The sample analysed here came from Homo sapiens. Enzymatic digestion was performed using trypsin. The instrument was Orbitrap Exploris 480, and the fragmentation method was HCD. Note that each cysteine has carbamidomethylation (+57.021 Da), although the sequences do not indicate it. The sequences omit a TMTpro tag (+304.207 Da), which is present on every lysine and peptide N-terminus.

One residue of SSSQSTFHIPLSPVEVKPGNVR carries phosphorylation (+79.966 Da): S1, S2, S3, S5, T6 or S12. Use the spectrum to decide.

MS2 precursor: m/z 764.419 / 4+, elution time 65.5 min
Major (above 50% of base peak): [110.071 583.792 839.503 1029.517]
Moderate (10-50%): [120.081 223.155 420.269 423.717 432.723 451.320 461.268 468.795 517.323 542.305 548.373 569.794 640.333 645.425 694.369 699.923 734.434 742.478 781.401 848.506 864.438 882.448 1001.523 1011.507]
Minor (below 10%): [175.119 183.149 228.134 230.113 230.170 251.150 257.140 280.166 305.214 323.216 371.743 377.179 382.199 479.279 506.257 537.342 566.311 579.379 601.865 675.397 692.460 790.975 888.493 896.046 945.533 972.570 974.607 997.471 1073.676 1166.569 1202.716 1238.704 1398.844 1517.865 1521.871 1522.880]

There is a fit between b8++ at 583.792, b6 at 882.448 and b7 at 1029.517 and S12, and none between b8++ at 583.792, b6 at 882.448 and b7 at 1029.517 and T6. Judged by b8++ at 583.792, b6 at 882.448 and b7 at 1029.517, the fit is to S12 and not to S5. Ion evidence (b8++ at 583.792, b6 at 882.448 and b7 at 1029.517) fits S12, not S3. With the modification at S12, the peptide reads SSSQSTFHIPLS[Phospho]PVEVKPGNVR.

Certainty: 0.90
Interpreted peaks: 175.119 is y1; 542.305 is y5; 974.607 is y6; 1073.676 is y7; 537.342 is y7++; 1202.716 is y8; 601.865 is y8++; 1398.844 is y10; 699.923 is y10++; 888.493 is y13++; 479.279 is b2; 566.311 is b3; 694.369 is b4; 781.401 is b5; 882.448 is b6; 1029.517 is b7; 1166.569 is b8; 583.792 is b8++; 640.333 is b9++; 734.434 is y11-H3PO4++; 790.975 is y12-H3PO4++; 839.503 is y13-H3PO4++; 896.046 is y14-H3PO4++; 461.268 is b2-H2O; 864.438 is b6-H2O; 1011.507 is b7-H2O; 1001.523 is a7; 223.155 is internal HI-CO; 251.150 is internal HI; 110.071 is imm. H; 120.081 is imm. F; 305.214 is intact tag